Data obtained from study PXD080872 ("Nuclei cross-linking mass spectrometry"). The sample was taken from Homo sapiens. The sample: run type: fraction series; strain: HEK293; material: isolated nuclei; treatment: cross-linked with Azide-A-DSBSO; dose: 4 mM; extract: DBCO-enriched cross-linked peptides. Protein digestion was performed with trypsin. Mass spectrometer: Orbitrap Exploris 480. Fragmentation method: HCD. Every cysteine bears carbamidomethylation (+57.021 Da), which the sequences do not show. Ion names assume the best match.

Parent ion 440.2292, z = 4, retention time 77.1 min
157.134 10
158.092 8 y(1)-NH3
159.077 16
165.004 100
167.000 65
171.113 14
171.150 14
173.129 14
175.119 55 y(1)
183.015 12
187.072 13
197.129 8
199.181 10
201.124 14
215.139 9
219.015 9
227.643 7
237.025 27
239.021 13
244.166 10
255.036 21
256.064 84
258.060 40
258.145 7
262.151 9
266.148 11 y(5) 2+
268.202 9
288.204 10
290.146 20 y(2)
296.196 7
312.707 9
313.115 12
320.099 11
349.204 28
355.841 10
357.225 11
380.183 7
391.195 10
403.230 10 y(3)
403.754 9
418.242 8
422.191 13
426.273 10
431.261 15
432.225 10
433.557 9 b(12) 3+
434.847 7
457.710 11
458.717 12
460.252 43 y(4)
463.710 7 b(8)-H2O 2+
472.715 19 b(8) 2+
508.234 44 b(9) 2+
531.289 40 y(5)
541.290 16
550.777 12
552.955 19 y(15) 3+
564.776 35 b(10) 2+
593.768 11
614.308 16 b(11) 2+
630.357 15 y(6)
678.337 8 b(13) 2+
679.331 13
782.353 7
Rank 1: TSDRPYSHALVAGIDR
Certainty: 99%
Theoretical neutral mass: 1756.8856 Da | Precursor error: +1.2 ppm | Source protein: Large ribosomal subunit protein eL27 (RPL27, P61353) | Protein positions: 33-48 | Taxon: Homo sapiens | Specificity: one end was not made by the enzyme